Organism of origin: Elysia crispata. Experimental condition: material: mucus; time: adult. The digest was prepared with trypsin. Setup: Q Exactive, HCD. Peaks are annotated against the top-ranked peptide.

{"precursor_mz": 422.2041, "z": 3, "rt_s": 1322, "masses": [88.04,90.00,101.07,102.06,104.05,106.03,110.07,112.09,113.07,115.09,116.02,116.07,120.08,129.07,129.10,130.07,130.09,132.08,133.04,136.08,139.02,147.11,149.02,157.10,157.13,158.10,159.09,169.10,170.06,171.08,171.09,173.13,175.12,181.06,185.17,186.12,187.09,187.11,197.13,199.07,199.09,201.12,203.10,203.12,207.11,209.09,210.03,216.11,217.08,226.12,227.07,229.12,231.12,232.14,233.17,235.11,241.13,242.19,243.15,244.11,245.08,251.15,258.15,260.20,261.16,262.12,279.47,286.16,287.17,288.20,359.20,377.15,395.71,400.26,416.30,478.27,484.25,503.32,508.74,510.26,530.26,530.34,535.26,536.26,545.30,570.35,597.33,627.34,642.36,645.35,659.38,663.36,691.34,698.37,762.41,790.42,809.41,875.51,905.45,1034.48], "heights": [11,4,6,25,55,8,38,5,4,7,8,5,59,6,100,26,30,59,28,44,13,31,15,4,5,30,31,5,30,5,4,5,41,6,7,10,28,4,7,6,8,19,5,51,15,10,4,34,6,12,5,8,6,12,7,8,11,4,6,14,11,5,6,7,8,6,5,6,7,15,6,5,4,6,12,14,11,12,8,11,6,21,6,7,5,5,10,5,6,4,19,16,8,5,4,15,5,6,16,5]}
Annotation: y1 175.12, y2 288.20, y3 416.30, y4 530.34, y5 659.38, y6 790.42, y6++ 395.71, y7 905.45, y8 1034.48, b2 231.12, y5-NH3 642.36, y8-H2O++ 508.74, a2 203.12, Imm-D 88.04, Imm-E 102.06, Imm-M 104.05, Imm-R-NH3 112.09
Candidates:
#1 MVEDMENKIR	99%
Mods: none
Molecular formula: C51H89N15O18S2
Calculated mass: 1263.5951 Da
Share of listed intensity explained: 22%
Cleavages seen: 8 of 9
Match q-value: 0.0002
Source protein: F-actin-capping protein subunit beta (RRG08_039129, A0AAE0YN52)
Residues: 217-226